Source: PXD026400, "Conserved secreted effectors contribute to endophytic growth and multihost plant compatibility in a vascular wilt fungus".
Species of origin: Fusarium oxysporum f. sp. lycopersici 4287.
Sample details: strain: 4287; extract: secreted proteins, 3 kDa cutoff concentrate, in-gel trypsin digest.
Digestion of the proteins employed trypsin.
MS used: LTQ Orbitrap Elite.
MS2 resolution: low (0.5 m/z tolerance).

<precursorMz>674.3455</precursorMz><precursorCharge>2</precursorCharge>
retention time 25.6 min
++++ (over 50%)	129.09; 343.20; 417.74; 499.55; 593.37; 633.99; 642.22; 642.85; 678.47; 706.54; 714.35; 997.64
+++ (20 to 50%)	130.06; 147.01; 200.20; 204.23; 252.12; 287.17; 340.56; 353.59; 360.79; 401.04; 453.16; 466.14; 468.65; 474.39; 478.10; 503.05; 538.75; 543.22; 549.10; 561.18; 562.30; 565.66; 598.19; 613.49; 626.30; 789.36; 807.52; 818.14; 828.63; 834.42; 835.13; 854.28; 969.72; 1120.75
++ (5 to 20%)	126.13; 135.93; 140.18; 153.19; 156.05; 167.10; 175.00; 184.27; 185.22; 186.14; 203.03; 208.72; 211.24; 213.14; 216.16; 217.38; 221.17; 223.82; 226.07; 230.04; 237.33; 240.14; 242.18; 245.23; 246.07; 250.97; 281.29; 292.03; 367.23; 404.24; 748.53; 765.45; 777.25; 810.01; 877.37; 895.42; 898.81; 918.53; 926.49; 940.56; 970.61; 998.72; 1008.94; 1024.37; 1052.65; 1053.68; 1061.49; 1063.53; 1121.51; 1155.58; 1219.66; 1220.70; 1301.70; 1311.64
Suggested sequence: ADRLHIQYM[+15.9949]GK, probability 0.98
Modifications: oxidation on M9
Chemical formula: C58H94N18O17S
Precursor error: -0.0 ppm
Intensity explained: 28%
Bond coverage: 7 of 10
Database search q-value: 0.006
Species: Fusarium oxysporum
Measured neutral mass: 1346.676 Da
Stretches of unproven order: A1-R3, L4-H5
Assigned peaks:
129.09 y1-H2O
135.93 imm Y
147.01 y1
186.14 y2-H2O
204.23 y2
343.20 b3
417.74 b7 2+
499.55 b8 2+
593.37 b5
642.22 y5
706.54 b6
834.42 b7
997.64 b8
998.72 b8 isotope